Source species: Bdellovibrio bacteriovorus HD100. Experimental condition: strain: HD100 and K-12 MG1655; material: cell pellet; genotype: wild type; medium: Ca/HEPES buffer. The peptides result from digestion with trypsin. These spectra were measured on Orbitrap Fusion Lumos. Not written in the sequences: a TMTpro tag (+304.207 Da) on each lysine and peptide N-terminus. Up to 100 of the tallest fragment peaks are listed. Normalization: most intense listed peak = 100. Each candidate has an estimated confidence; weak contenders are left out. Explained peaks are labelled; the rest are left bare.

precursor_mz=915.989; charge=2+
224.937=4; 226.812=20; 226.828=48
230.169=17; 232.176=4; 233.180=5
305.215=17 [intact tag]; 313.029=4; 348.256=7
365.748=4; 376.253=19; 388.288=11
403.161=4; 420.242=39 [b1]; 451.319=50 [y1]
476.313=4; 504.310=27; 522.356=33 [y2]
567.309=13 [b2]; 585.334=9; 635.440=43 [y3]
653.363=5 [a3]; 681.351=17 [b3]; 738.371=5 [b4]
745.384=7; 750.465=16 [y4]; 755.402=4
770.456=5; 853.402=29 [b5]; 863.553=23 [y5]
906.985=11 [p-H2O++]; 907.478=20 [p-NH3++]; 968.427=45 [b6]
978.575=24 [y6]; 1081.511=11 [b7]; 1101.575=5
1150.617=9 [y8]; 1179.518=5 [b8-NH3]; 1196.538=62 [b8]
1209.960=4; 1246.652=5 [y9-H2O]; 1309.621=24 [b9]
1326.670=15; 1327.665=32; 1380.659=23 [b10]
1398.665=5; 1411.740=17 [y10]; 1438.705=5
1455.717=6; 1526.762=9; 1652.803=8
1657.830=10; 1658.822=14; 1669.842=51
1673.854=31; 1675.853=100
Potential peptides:
* DFNGDDLDLAK (secure, 99%)
Chemical formula: C68[13C]14H129N15[15N]4O27; Matched intensity: 52%; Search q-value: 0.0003; Measured neutral mass: 1829.963 Da; Residues the ladder does not order: none